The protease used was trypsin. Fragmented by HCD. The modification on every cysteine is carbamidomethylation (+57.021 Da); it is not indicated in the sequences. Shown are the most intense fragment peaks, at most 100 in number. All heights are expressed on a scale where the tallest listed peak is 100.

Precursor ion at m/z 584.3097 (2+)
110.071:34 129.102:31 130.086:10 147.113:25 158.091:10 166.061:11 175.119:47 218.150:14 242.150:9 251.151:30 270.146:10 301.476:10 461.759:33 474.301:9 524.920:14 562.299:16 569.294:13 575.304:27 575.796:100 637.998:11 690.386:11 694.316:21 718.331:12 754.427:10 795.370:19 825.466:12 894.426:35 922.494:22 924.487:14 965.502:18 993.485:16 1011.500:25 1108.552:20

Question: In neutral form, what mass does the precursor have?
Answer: M = (m/z − 1.00728) × 2 = 1166.605 Da.

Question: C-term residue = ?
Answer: Residue: arginine (R).

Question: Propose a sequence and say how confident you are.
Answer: RSYASETVVR
Confidence: 99%

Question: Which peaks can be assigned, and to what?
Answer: 175.119 y1, 474.301 y4, 690.386 y6, 924.487 y8, 1011.500 y9, 694.316 b6, 795.370 b7, 894.426 b8, 993.485 b9, 158.091 y1-NH3, 965.502 a9, 575.304 precursor-H2O++, 575.796 precursor-NH3++